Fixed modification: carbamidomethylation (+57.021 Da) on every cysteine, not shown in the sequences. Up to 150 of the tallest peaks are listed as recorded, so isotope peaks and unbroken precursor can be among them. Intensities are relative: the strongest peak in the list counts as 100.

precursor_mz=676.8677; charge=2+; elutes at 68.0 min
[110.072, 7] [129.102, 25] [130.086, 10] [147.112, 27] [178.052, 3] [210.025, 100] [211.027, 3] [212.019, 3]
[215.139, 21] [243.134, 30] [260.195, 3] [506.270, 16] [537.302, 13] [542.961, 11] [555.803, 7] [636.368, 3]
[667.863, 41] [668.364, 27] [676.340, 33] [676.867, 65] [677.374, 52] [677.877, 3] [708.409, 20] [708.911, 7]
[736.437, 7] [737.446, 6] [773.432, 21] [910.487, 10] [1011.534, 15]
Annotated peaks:
- y1, 147.112
- y2, 260.195
- y5, 537.302
- y6, 636.368
- y7, 773.432
- y8, 910.487
- y9, 1011.534
- y9^2, 506.270
- y10^2, 555.803
- b2, 243.134
- y1-H2O, 129.102
- y1-NH3, 130.086
- a2, 215.139
- precursor-H2O^2, 667.863
- precursor^2, 676.867
- imm(H), 110.072
- precursor-H2O^2 13C, 668.364
- precursor^2 13C, 677.374
- precursor^2 13C2, 677.877
ID: ELVTHHVGGYLK, probability 99%
Modified residues: none; Elemental formula: C62H97N17O17; Precursor mass error: -2.9 ppm; Share of listed intensity explained: 67%; Cleavages seen: 8 of 11; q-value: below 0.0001; Precursor neutral mass: 1351.721 Da; Order not fixed by the main ion series: E1-L2, G8-Y10

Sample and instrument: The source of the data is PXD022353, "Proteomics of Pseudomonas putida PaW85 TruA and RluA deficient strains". The sample material stems from Pseudomonas putida KT2440. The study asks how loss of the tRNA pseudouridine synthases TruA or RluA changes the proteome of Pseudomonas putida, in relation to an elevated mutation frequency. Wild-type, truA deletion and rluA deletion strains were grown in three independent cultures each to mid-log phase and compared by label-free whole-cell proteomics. Sample conditions: strain: PaW85 (KT2440 isogenic); material: whole cells; genotype: rluA deletion; medium: M9 glucose + casamino acids; time: mid-log phase. Digest: trypsin. Data acquired on LTQ Orbitrap XL.